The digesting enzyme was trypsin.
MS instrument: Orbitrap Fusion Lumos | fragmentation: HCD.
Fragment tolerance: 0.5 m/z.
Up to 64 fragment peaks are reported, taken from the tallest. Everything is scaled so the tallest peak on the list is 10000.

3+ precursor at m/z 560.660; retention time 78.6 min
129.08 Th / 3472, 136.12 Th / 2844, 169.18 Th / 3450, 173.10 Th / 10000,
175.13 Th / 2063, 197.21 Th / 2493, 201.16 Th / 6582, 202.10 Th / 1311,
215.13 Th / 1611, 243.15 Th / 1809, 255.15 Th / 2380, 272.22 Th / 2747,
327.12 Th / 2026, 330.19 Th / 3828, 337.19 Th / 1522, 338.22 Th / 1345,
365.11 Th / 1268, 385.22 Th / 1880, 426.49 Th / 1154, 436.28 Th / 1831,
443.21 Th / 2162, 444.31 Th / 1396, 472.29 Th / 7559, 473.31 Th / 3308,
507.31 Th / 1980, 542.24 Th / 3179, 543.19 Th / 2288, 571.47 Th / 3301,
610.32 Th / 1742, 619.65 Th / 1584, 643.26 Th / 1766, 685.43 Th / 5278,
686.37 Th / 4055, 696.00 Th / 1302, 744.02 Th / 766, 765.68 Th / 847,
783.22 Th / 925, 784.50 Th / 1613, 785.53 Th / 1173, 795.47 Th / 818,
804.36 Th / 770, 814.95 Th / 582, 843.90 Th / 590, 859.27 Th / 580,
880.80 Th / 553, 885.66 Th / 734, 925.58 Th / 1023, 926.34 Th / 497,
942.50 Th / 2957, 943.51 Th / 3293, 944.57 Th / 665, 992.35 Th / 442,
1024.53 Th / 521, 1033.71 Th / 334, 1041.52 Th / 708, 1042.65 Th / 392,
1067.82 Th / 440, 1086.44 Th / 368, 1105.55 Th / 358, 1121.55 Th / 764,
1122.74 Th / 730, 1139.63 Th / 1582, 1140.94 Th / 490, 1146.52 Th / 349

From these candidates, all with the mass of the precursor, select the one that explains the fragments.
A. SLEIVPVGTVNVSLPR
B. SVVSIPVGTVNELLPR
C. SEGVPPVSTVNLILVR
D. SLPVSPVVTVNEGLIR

Choose A, SLEIVPVGTVNVSLPR. Matched b and y ions by option: 17 for A, 4 for B, 2 for C and 3 for D.

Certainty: 99%
Annotated peaks:
m/z 173.10: a2+
m/z 472.29: y4+
m/z 201.16: b2+
m/z 685.43: y6+
m/z 330.19: b3+
m/z 473.31: y4+ M+1
m/z 571.47: y5+
m/z 542.24: b5+
m/z 942.50: y9+
m/z 272.22: y2+
m/z 255.15: y2-NH3+
m/z 443.21: b4+ or y8++
m/z 175.13: y1+
m/z 385.22: y3+
m/z 784.50: y7+
m/z 619.65: y12++
m/z 696.00: b14-H2O++
m/z 795.47: b8+
m/z 1121.55: y11-NH3+
m/z 885.66: y8+
m/z 1041.52: y10+
m/z 1024.53: y10-NH3+
m/z 1042.65: y10+ M+1